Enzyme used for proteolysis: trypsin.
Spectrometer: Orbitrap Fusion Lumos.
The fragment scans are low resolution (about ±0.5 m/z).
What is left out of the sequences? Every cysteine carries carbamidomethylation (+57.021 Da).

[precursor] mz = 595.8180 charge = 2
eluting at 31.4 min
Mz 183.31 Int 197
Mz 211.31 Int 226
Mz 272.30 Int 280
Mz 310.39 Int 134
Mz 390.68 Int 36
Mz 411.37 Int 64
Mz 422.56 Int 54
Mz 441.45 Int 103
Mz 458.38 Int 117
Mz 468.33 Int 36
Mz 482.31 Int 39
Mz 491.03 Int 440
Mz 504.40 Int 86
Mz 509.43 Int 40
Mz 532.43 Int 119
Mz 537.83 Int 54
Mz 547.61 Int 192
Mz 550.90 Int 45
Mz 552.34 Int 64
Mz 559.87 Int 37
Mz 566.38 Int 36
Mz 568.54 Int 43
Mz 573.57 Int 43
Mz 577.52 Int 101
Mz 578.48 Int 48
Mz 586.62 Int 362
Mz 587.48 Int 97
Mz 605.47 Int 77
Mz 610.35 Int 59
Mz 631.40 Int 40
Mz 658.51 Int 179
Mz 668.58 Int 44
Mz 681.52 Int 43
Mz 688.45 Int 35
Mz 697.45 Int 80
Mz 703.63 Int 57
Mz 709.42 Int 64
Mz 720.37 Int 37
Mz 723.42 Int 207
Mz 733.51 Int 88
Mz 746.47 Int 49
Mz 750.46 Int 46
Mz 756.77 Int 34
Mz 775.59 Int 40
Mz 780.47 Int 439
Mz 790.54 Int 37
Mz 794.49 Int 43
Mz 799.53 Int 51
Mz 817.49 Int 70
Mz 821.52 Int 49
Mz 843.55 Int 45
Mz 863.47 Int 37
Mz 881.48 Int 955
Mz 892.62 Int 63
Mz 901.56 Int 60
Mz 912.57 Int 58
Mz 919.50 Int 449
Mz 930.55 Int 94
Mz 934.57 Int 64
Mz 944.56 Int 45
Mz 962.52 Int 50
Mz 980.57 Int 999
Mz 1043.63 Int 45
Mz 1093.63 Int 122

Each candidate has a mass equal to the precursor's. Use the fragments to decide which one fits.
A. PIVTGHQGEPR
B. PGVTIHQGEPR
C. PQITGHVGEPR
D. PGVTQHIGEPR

It's A: PIVTGHQGEPR.

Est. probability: 99%
Interpreted peaks: y(9) 980.57 | y(8) 881.48 | b(9) 919.50 | y(9)++ 491.03 | y(7) 780.47 | y(2) 272.30 | b(2) 211.31 | y(6) 723.42 | a(2) 183.31 | y(10)++ 547.61 | b(3) 310.39 | y(10) 1093.63 | y(4) 458.38 | y(8)++ 441.45 | a(6) 577.52 | b(7) 733.51 | b(6) 605.47 | b(4) 411.37 | b(9)-H2O 901.56 | y(9)-H2O 962.52 | b(8) 790.54 | y(8)-H2O 863.47 | b(5) 468.33